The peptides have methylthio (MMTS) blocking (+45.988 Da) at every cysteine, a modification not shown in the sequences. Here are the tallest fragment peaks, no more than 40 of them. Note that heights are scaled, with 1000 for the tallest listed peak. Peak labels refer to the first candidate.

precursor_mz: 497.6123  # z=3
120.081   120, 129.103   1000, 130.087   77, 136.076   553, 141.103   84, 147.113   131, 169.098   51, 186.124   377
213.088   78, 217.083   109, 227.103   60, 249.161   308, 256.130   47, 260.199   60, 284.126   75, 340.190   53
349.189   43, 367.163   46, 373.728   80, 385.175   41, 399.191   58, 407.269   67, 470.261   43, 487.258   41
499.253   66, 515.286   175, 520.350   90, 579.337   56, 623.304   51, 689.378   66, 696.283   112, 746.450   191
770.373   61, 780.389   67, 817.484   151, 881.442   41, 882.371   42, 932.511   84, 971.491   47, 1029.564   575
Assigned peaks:
| m/z | ion |
|---|---|
| 147.113 | y1 +K |
| 260.199 | y2 +I |
| 520.350 | y4 +FL |
| 971.491 | b7 |
| 129.103 | y1-H2O |
| 130.087 | y1-NH3 |
| 120.081 | imm F |
Candidates, best first:
#1 KIWNWNEFLIK 90%
Mods: none
Chemical formula: C74H107N17O16
Backbone bonds with an ion: 3 of 10
Species: Saccharomyces cerevisiae
Stretches of unproven order: K1-E7, F8-L9

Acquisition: Material from Saccharomyces cerevisiae was analysed. Sample conditions: material: mitochondria; method: Orbitrap Exploris 480, DDA positive mode. The sample was digested using trypsin.